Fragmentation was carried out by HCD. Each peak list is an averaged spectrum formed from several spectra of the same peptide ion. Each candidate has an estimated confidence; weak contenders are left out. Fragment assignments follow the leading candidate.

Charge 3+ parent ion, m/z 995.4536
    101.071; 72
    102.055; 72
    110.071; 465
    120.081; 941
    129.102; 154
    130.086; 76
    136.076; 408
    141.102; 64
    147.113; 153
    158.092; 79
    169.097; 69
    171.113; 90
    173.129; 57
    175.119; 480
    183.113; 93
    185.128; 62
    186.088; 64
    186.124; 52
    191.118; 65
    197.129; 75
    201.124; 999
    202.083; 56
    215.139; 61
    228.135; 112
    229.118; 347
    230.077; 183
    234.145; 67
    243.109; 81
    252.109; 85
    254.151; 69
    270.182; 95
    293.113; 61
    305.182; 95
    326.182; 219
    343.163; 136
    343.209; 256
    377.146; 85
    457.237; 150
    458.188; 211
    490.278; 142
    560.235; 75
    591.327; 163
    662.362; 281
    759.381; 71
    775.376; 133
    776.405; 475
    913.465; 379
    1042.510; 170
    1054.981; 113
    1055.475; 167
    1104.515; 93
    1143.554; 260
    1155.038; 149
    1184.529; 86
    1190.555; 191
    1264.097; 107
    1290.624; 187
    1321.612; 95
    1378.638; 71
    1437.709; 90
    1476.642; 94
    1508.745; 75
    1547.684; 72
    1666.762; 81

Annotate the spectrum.
ion	m/z
y(1) +R	175.119
y(3) +PA	343.209
y(4) +F	490.278
y(5) +T	591.327
y(6) +A	662.362
y(7) +N	776.405
y(8) +H	913.465
y(8)^2	457.237
y(9) +E	1042.510
y(10) +T	1143.554
y(11) +F	1290.624
y(12) +F	1437.709
y(13) +A	1508.745
y(18)^2	1054.981
y(19)^2 +V	1104.515
y(20)^2 +T	1155.038
y(21)^2 +A	1190.555
y(22)^2 +F	1264.097
y(24)^2 +ND	1378.638
b(2) +DL	229.118
b(3) +N	343.163
b(4) +D	458.188
b(13)	1476.642
b(14) +A	1547.684
y(1)-NH3	158.092
y(3)-NH3	326.182
y(7)-NH3	759.381
a(2)	201.124
internal-PA-CO	141.102
internal-PA	169.097
internal-NA	186.088
internal-ND-CO	202.083
internal-LN	228.135
internal-ND	230.077
internal-HN	252.109
internal-NDF	377.146
immonium E	102.055
immonium H	110.071
immonium F	120.081
immonium Y	136.076
y(18)^2+i	1055.475

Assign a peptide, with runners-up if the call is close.
1. DLNDFATVNATYEAFFTEHNATFPAR plus a sodium ion in place of a proton (+21.982 Da), site not determined (0.99)

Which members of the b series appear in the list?
b2, b3, b4, b13 and b14.

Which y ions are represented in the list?
y1, y3, y4, y5, y6, y7, y8, y9, y10, y11, y12, y13, y18, y19, y20, y21, y22 and y24.